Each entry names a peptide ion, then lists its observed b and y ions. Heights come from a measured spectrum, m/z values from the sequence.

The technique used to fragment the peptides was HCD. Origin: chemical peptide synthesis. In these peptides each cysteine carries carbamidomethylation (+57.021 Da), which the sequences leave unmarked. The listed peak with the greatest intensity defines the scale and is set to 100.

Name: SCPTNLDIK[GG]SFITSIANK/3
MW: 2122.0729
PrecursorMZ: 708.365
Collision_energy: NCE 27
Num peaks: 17
131.081 2 y2(2+)
147.113 5 y1
248.070 32 b2
261.156 9 y2
332.193 6 y3
532.309 4 y5
611.843 6 y10(2+)
633.357 17 y6
746.441 11 y7
782.441 2 y13(2+)
839.462 5 y14(2+)
889.986 3 y15(2+)
893.509 6 y8
938.512 100 y16(2+)
980.541 14 y9
1222.679 5 y10
1450.790 3 y12

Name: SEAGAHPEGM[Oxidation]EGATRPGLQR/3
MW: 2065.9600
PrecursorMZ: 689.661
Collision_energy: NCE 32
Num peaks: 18
175.119 9 y1
217.082 14 b2
288.119 4 b3
345.140 6 b4
416.178 5 b5
478.275 15 y9(2+)
542.797 4 y10(2+)
553.237 33 b6
570.336 9 y5
644.825 7 y12(2+)
709.346 4 y13(2+)
757.873 100 y14(2+)
779.332 2 b8
826.402 19 y15(2+)
861.921 2 y16(2+)
890.431 7 y17(2+)
925.950 6 y18(2+)
946.931 2 b19(2+)

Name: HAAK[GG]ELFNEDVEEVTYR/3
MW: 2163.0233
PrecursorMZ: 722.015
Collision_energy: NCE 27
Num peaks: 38
175.119 7 y1
209.103 18 b2
280.140 4 b3
326.164 1 b5(2+)
338.182 8 y2
382.706 7 b6(2+)
439.230 28 y3
456.240 11 b7(2+)
513.262 10 b8(2+)
522.278 6 b4
538.298 27 y4
570.264 1 y9(2+)
577.783 18 b9(2+)
627.286 9 y10(2+)
635.297 36 b10(2+)
651.321 14 b5
667.341 49 y5
684.831 9 b11(2+)
700.820 2 y11(2+)
749.352 5 b12(2+)
757.362 1 y12(2+)
764.405 24 b6
796.384 100 y6
813.873 4 b13(2+)
863.408 1 b14(2+)
895.452 41 y7
911.473 23 b7
978.471 3 y15(2+)
1010.479 55 y8
1013.989 2 y16(2+)
1025.516 6 b8
1139.521 27 y9
1154.559 2 b9
1253.564 25 y10
1269.586 5 b10
1368.654 1 b11
1400.633 6 y11
1513.717 1 y12

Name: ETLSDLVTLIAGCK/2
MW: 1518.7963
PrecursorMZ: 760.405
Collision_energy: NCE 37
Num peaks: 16
147.113 10 y1
231.098 28 b2
307.143 27 y2
344.182 5 b3
364.165 60 y3
435.202 100 y4
546.241 5 b5
548.286 48 y5
659.325 2 b6
661.370 28 y6
762.418 75 y7
861.486 50 y8
974.570 21 y9
1089.597 20 y10
1176.629 33 y11
1289.713 6 y12

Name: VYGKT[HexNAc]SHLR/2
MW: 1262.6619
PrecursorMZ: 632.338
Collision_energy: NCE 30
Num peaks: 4
263.139 26 b2
582.804 24 y8(2+)
816.421 17 y5
1001.537 100 y7

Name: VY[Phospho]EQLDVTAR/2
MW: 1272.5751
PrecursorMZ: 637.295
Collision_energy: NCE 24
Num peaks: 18
175.119 11 y1
246.156 12 y2
343.105 96 b2
347.204 40 y3
446.272 30 y4
466.246 2 y8(2+)
472.148 41 b3
561.299 78 y5
587.761 2 y9(2+)
600.207 42 b4
674.383 57 y6
713.291 20 b5
802.442 46 y7
828.318 16 b6
927.386 12 b7
931.484 100 y8
1028.434 3 b8
1174.514 33 y9

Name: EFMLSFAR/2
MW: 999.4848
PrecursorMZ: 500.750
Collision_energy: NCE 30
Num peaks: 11
175.119 8 y1
246.156 7 y2
277.118 21 b2
297.174 1 y5(2+)
362.694 1 y6(2+)
393.224 17 y3
408.159 3 b3
480.257 100 y4
593.341 61 y5
724.381 50 y6
871.449 2 y7

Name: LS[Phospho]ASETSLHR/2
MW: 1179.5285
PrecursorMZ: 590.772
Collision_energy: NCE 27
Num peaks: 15
175.119 40 y1
281.090 10 b2
312.178 38 y2
371.696 6 y6(2+)
415.212 30 y7(2+)
425.262 21 y3
439.159 12 b4
450.730 28 y8(2+)
512.294 63 y4
534.229 21 y9(2+)
613.342 100 y5
742.384 58 y6
829.416 94 y7
900.453 43 y8
1067.452 9 y9

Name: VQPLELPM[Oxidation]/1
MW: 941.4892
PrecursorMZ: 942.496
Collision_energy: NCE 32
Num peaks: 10
166.053 5 y1
228.134 14 b2
263.106 100 y2
325.187 3 b3
376.190 16 y3
438.271 3 b4
505.233 1 y4
567.314 12 b5
680.398 12 b6
715.370 13 y6

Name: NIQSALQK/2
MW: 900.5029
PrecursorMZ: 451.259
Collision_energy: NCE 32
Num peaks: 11
147.113 14 y1
228.134 29 b2
275.171 31 y2
337.695 1 y6(2+)
356.193 9 b3
388.255 25 y3
394.237 2 y7(2+)
459.293 19 y4
546.325 69 y5
674.383 100 y6
787.467 4 y7

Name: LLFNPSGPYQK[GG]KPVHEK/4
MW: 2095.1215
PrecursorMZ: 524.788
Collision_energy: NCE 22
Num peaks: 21
227.175 29 b2
374.244 2 b3
456.586 12 y10(3+)
475.593 6 y11(3+)
488.287 13 b4
504.604 1 y12(3+)
536.955 56 y13(3+)
554.317 2 y8(2+)
574.969 21 y14(3+)
585.340 3 b5
609.336 4 y5
623.992 64 y15(3+)
635.849 4 y9(2+)
661.686 20 y16(3+)
680.356 1 b11(2+)
684.375 27 y10(2+)
712.886 62 y11(2+)
729.393 3 b7
756.402 10 y12(2+)
804.928 100 y13(2+)
861.950 9 y14(2+)